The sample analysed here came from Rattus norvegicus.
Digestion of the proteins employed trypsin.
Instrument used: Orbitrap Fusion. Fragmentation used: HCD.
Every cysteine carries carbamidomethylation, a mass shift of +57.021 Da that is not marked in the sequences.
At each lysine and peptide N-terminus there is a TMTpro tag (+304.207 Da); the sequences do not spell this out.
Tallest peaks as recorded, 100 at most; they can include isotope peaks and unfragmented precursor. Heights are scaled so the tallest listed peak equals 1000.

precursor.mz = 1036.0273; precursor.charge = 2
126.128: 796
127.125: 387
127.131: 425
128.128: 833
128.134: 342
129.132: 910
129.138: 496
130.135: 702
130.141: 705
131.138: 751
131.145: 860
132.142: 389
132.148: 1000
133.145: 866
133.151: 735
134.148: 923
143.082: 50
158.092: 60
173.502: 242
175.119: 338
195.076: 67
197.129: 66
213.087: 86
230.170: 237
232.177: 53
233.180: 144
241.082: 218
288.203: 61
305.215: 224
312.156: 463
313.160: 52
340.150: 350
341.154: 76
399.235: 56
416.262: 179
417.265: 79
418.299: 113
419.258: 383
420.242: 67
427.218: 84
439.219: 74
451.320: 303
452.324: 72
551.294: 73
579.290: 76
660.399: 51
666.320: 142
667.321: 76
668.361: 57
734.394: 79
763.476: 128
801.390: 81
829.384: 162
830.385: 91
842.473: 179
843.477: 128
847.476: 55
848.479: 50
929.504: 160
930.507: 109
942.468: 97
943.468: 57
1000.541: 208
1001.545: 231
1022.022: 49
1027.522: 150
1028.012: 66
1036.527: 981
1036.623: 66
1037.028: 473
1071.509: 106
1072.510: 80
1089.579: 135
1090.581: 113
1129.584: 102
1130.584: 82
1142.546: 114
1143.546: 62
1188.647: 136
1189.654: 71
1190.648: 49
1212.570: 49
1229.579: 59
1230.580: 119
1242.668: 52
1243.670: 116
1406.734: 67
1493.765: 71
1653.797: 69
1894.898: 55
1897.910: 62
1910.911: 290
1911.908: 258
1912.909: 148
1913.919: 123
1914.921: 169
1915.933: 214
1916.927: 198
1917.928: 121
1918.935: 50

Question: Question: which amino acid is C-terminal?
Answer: Arginine (R).

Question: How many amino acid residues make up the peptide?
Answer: Number of residues: 15.

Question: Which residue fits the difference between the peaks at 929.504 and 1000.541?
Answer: With a residue mass of 71.037, alanine (A) matches the gap of 71.037.

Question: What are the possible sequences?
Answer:
1. NCSYLEASPSLEQLR | confident, 99%

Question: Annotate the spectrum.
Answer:
175.119	y1
288.203	y2
416.262	y3
842.473	y7
929.504	y8
1000.541	y9
1129.584	y10
1242.668	y11
419.258	b1
579.290	b2
666.320	b3
829.384	b4
942.468	b5
1071.509	b6
1142.546	b7
1229.579	b8
158.092	y1-NH3
399.235	y3-NH3
551.294	a2
801.390	a4
1027.522	p-NH3++
427.218	PSLE internal
668.361	PSLEQL internal
305.215	tag ion
126.128	reporter ion
127.125	reporter ion
127.131	reporter ion
128.128	reporter ion
128.134	reporter ion
129.132	reporter ion
129.138	reporter ion
130.135	reporter ion
130.141	reporter ion
131.138	reporter ion
131.145	reporter ion
132.142	reporter ion
132.148	reporter ion
133.145	reporter ion
133.151	reporter ion
134.148	reporter ion
417.265	y3 M+1
667.321	b3 M+1
830.385	b4 M+1
843.477	y7 M+1
930.507	y8 M+1
943.468	b5 M+1
1001.545	y9 M+1
1072.510	b6 M+1
1130.584	y10 M+1
1143.546	b7 M+1